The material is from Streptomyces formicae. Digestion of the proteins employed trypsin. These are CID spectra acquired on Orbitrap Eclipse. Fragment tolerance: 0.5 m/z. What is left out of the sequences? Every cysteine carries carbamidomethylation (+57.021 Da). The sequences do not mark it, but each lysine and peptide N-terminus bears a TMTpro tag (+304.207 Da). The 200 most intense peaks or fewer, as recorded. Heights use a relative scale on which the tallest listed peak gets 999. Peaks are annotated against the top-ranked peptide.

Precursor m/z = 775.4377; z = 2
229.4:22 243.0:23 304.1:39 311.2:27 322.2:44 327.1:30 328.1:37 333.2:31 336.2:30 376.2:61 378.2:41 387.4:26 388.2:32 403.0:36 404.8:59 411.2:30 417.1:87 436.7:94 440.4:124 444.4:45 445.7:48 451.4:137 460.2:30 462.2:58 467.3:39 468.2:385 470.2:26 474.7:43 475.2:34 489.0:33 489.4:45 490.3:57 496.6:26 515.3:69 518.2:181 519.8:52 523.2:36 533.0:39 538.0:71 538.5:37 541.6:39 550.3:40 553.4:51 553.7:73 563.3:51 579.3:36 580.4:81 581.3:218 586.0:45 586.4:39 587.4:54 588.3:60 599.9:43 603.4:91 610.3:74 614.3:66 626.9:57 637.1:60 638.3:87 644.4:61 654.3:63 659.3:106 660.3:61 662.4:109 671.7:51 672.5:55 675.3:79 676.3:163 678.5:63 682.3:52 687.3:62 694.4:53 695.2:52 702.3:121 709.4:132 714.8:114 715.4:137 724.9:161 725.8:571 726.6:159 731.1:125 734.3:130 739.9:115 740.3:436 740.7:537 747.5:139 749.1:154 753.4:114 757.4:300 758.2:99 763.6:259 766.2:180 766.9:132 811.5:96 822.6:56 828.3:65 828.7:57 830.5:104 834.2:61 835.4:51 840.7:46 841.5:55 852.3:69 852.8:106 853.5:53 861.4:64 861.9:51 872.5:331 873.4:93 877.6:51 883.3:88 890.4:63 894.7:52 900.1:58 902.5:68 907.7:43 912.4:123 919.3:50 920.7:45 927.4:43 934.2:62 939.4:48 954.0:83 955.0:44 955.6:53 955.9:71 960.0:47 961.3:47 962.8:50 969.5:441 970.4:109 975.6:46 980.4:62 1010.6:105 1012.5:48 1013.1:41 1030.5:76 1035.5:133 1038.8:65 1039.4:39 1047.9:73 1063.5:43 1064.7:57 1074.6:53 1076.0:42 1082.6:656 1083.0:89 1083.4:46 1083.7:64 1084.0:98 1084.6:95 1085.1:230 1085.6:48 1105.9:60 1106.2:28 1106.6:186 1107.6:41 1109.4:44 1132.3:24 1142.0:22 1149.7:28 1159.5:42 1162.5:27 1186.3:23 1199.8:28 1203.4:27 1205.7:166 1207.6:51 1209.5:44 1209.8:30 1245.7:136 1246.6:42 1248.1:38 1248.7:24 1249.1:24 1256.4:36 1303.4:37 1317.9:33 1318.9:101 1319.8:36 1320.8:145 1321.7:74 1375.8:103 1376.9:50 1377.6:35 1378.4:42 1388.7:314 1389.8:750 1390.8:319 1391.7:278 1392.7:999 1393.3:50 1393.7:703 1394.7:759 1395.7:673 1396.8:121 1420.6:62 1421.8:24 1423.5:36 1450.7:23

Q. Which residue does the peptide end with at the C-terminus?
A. Arginine [R].

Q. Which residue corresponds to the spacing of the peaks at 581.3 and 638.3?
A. The residue matching the gap of 57.0 is glycine (G), residue mass 57.0.

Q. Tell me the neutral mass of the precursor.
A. Taking the proton mass 1.00728 off the m/z and then multiplying by 2 gives 1548.861 Da.

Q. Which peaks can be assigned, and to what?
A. 515.3 y5, 841.5 y7, 912.4 y8, 969.5 y9, 1082.6 y10, 468.2 b1, 581.3 b2, 638.3 b3, 709.4 b4, 872.5 b5, 1035.5 b6, 1106.6 b7, 1205.7 b8, 1318.9 b9, 1375.8 b10, 440.4 a1, 553.4 a2, 873.4 b5 M+1, 970.4 y9 M+1, 1107.6 b7 M+1, 1319.8 b9 M+1, 1376.9 b10 M+1

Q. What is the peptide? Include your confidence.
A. YIGAYYAVLGR, probability 99%

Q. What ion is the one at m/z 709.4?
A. m/z 709.4 is labelled b4, which refers to the first 4 residues (YIGA), charge 1+.

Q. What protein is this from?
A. Acetate kinase (ackA, A0ABY3WKU4), residues 323 to 333.